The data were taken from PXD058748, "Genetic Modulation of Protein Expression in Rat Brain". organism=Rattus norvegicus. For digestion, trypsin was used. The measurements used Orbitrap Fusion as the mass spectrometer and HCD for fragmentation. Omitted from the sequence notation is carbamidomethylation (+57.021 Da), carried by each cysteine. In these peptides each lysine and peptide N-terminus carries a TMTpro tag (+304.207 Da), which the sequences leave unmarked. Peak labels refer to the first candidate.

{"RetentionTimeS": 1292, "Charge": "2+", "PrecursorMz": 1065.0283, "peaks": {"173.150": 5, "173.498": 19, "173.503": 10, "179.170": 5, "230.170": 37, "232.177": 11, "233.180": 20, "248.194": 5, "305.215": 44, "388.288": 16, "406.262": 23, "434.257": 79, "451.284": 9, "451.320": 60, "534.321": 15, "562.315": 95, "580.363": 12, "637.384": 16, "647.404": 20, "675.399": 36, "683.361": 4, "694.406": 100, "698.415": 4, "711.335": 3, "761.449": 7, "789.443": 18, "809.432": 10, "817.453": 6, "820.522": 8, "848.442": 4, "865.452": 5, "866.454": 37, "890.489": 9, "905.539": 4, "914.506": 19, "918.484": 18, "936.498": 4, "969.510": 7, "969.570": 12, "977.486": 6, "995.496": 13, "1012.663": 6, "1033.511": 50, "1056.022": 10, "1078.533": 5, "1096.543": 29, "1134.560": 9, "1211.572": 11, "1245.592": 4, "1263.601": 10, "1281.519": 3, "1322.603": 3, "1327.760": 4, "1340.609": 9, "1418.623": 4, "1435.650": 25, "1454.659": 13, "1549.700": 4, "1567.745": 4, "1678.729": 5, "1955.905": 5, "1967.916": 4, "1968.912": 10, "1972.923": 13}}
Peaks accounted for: 694.406: y4, 562.315: b2, 434.257: b1, 451.320: y1, 1033.511: b6, 305.215: cleaved tag, 866.454: y6, 675.399: b3, 1096.543: y8, 1435.650: b10, 406.262: a1, 647.404: a3, 789.443: b4, 918.484: b5, 637.384: y3, 534.321: a2, 1454.659: y11, 995.496: y7, 580.363: y2, 1211.572: y9, 809.432: y5, 1263.601: b8, 1056.022: p-H2O 2+, 1134.560: b7, 890.489: a5, 1340.609: y10, 761.449: a4, 977.486: y7-H2O, 1678.729: b13, 1078.533: y8-H2O, 1418.623: b10-NH3, 1549.700: b12, 1567.745: y12, 1245.592: b8-H2O, 848.442: y6-H2O, 1322.603: y10-H2O
First choice: EQINEDTEGDGGEK
Reliability: confident, 99%
Alternatives: n/a
Molecular formula: C75[13C]14H143N19[15N]4O36
Calculated monoisotopic mass: 2128.0417 Da
Explained intensity: 76%
Bonds covered: 13 of 13
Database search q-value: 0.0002
Neutral mass: 2128.042 Da
Stretches of unproven order: none